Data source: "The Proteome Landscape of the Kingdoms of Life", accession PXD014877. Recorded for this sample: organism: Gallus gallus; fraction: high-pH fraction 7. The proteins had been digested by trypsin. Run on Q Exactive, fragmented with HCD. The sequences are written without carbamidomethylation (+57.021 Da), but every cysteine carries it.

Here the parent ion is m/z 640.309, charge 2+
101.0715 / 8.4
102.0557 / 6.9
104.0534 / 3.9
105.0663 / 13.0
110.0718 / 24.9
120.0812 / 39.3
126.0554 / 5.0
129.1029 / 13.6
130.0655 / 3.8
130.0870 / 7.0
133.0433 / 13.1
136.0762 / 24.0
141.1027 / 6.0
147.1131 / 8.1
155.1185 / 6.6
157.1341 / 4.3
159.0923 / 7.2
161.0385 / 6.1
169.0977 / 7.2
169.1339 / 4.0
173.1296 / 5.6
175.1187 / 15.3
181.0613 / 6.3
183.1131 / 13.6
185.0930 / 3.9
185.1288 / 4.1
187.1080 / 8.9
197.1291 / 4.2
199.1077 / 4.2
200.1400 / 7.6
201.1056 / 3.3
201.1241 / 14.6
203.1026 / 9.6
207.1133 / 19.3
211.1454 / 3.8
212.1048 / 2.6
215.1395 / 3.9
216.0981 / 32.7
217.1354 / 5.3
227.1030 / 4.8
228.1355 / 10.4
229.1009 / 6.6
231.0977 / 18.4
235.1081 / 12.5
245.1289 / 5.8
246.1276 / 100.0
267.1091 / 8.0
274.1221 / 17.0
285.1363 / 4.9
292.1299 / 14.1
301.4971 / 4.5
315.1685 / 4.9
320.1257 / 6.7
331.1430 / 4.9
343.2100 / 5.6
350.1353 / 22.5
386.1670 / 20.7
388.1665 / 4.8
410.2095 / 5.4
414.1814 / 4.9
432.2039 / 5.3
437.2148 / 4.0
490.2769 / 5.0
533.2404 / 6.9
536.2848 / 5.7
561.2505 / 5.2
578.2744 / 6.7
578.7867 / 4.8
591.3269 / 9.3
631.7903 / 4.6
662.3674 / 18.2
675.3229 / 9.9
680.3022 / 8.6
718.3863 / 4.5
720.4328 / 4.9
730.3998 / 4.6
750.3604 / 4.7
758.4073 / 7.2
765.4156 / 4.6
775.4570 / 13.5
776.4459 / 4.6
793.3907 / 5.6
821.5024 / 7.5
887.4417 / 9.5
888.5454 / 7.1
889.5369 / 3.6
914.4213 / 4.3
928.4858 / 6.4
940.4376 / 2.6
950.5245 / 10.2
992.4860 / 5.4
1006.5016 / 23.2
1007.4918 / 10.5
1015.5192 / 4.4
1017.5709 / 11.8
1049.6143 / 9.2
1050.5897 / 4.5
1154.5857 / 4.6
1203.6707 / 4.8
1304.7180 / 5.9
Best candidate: CIGGVIFFHET (prob. 99%)
Modifications: only the fixed ones
Intensity explained: 34%
Peptide ends: one end was not made by the enzyme
Matched peaks: 386.1670 = y3 | 533.2404 = y4 | 680.3022 = y5 | 793.3907 = y6 | 1006.5016 = y9 | 274.1221 = b2 | 331.1430 = b3 | 388.1665 = b4 | 102.0557 = y1-H2O | 231.0977 = y2-H2O | 133.0433 = a1 | 246.1276 = a2 | 631.7903 = precursor-NH3^2+ | 228.1355 = int(IGG) | 432.2039 = int(FFH) | 561.2505 = int(FFHE) | 110.0718 = imm(H) | 120.0812 = imm(F)